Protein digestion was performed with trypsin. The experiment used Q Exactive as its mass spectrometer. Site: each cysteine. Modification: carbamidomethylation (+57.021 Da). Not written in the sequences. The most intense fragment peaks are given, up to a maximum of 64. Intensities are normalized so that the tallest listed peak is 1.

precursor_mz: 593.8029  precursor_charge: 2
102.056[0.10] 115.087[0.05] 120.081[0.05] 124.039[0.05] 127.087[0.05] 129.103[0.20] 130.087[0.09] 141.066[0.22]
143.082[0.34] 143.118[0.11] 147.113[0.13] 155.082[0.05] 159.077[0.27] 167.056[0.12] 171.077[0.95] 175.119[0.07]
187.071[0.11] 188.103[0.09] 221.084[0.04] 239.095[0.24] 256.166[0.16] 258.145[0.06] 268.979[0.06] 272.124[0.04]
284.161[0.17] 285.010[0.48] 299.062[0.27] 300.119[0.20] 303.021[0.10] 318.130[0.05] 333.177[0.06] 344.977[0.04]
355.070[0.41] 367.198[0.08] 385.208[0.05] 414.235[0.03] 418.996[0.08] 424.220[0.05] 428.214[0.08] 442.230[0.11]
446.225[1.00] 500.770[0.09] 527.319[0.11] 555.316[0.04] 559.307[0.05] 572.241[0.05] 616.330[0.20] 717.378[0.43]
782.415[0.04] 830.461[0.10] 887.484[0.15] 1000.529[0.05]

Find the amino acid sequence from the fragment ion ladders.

With m/z 593.8029 and charge 2+, the precursor has a neutral mass of 1185.591 Da.

Series: y; read from: C-terminus; start: water plus a proton (19.018):
y1 147.113: +128.095 = K
y? 333.177: +186.064 = perhaps W, or A + D, or E + G (order unknown)
y? 446.225: +113.048 = P(+15.99)
y? 559.307: +113.082 = L/I
y? 616.330: +57.023 = G
y? 717.378: +101.048 = T
y? 830.461: +113.083 = L/I
y? 887.484: +57.023 = G
y? 1000.529: +113.045 = P(+15.99)
Remaining mass between the last y ion and MH+: 186.07 = perhaps W, or A + D, or E + G (order unknown)

b-ion ladder, read starting at the N-terminus, from a single proton (1.007):
b? 187.071: +186.064 = perhaps W, or A + D, or E + G (order unknown)
b? 300.119: +113.048 = P(+15.99)

Result: [186.064 Da]P[Oxidation]GLTGLP[Oxidation][186.064 Da]K, incomplete where a mass is shown. L is written for L/I.

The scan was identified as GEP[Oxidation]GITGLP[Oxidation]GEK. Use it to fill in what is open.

186.064 Da is GE, whose residues add up to 186.064.
186.064 Da is GE, whose residues add up to 186.064.
The whole peptide comes to 1185.588 Da, against 1185.591 measured.

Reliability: 90%
Peak assignments: [(102.056, "immonium E"), (129.103, "y1-18"), (130.087, "y1-17"), (147.113, "y1"), (159.077, "a2"), (187.071, "b2"), (258.145, "y2-18"), (272.124, "a3"), (284.161, "internal-P[Oxidation]GI"), (300.119, "b3"), (333.177, "y3"), (385.208, "internal-P[Oxidation]GIT"), (428.214, "y4-18"), (442.230, "internal-P[Oxidation]GITG"), (446.225, "y4"), (500.770, "y10^2"), (555.316, "internal-P[Oxidation]GITGL"), (559.307, "y5"), (616.330, "y6"), (717.378, "y7"), (830.461, "y8"), (887.484, "y9"), (1000.529, "y10")]